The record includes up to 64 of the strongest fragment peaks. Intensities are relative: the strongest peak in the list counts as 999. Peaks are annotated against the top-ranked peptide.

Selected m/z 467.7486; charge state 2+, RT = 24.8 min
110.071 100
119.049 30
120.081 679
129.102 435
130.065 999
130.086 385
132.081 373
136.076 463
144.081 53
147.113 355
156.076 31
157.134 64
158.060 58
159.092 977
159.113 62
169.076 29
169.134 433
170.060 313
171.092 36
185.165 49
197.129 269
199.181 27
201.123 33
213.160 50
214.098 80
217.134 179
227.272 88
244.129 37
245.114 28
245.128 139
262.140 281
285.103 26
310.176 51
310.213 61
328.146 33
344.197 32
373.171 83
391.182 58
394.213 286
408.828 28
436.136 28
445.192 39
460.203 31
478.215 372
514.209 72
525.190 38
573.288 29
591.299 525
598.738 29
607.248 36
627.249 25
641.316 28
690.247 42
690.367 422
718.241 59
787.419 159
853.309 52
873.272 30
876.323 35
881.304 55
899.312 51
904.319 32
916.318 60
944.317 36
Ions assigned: Imm-F = 120.081; y1-H2O = 129.102; y1-NH3 = 130.086; y1 = 147.113; int. PV-CO = 169.134; int. VI-CO = 185.165; int. PV = 197.129; int. IS = 201.123; int. VI = 213.160; a2 = 217.134; y2-H2O = 244.129; y2-NH3 = 245.114; b2 = 245.128; y2 = 262.140; int. PVI = 310.213; b3 = 344.197; y3-H2O = 373.171; y3 = 391.182; y7++ = 394.213; int. ISED = 445.192; y4-H2O = 460.203; y4 = 478.215; y5-H2O = 573.288; y5 = 591.299; int. PVISED = 641.316; y6 = 690.367; y7 = 787.419
Suggested sequence: FPVISEDK
Probability correct: 99%
Formula: C43H67N9O14
Monoisotopic mass: 933.4807 Da
Order not fixed by the main ion series: none

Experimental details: Peptides were produced with trypsin as the protease. Tandem mass spectra were obtained by HCD.